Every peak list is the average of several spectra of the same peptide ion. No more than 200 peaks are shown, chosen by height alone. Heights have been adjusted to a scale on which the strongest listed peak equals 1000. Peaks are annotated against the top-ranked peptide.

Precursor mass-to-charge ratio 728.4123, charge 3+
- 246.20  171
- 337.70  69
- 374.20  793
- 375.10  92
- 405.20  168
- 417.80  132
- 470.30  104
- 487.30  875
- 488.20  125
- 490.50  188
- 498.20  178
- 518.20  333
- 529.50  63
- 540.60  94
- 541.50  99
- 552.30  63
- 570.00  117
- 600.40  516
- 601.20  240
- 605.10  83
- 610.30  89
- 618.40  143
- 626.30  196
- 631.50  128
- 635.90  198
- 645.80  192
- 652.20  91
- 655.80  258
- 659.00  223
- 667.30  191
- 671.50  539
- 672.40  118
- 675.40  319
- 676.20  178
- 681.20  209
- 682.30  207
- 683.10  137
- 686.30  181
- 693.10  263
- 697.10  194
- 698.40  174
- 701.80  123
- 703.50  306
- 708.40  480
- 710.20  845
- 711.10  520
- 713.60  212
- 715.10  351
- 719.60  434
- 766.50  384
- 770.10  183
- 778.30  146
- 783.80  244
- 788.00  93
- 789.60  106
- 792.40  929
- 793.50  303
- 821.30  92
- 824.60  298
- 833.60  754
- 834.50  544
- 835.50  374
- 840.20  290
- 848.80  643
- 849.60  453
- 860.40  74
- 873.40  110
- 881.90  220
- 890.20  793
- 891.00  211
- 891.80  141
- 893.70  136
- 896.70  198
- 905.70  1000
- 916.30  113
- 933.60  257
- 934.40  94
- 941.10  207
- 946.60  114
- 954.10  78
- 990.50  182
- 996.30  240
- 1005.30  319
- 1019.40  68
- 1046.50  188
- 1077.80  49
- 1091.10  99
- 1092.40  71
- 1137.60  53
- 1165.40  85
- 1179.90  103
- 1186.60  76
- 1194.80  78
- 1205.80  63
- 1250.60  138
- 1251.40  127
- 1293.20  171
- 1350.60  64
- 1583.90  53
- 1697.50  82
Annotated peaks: 246.20: y2, 374.20: y3, 487.30: y4, 600.40: y5, 671.50: y6, 834.50: y7, 417.80: y7++, 933.60: y8, 990.50: y9, 1137.60: y10, 833.60: y15++, 890.20: y16++, 405.20: b4, 518.20: b5, 1046.50: b10, 675.40: b13++, 1583.90: b15, 792.40: b15++, 848.80: b16++, 905.70: b17++, 1005.30: b19++, 470.30: y4-NH3, 824.60: y15-H2O++, 840.20: b16-H2O++, 896.70: b17-H2O++, 996.30: b19-H2O++, 626.30: y11++ or b12++, 1250.60: b12 or y11, 375.10: y3 isotope, 488.20: y4 isotope, 672.40: y6 isotope, 835.50: y7 isotope, 934.40: y8 isotope
Peptide candidates:
1) AAYVISNTIIFGVYAIIQAR: 99%
Mods: none | Chemical formula: C103H163N25O27 | Matched intensity: 49% | Bond coverage: 12 of 19 | Source protein: Uncharacterized protein C589.06c (SPAC589.06c, Q9HDZ8) | Protein positions: 34-53

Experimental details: The material is from Schizosaccharomyces pombe. Fragmentation type: CID. Low-resolution MS/MS; allow 0.5 m/z on fragment masses.